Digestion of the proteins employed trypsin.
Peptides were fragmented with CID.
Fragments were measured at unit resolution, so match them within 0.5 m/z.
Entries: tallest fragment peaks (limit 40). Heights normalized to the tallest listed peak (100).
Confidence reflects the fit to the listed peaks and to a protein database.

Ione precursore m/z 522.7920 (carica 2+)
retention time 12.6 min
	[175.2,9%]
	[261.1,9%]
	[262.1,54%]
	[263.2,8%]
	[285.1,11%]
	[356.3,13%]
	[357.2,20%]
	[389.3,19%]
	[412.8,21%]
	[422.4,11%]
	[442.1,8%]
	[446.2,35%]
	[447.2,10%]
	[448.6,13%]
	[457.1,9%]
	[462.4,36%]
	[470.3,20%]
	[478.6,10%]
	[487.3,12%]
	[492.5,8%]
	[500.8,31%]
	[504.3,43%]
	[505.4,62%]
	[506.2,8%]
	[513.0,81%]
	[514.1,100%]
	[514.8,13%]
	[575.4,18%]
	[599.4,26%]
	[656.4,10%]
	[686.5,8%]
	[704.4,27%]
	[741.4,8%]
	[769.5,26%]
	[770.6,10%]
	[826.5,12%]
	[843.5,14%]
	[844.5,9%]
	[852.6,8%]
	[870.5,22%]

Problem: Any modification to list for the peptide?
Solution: No, nothing to report.

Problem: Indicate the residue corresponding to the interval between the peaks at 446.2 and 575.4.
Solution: The residue matching the gap of 129.2 is glutamate (E), residue mass 129.0.

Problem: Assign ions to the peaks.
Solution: y1 (175.2) | y3 (389.3) | y4 (446.2) | y5 (575.4) | y6 (704.4) | y8²⁺ (487.3) | b4 (470.3) | b5 (599.4) | b6 (656.4) | b7 (769.5) | b8 (870.5) | y7-NH3 (843.5) | b8-H2O (852.6) | a7 (741.4) | parent-H2O²⁺ (514.1) | y4 M+1 (447.2) | b7 M+1 (770.6) | y7-NH3 M+1 (844.5)

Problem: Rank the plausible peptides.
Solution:
  ALREEGITR - 0.99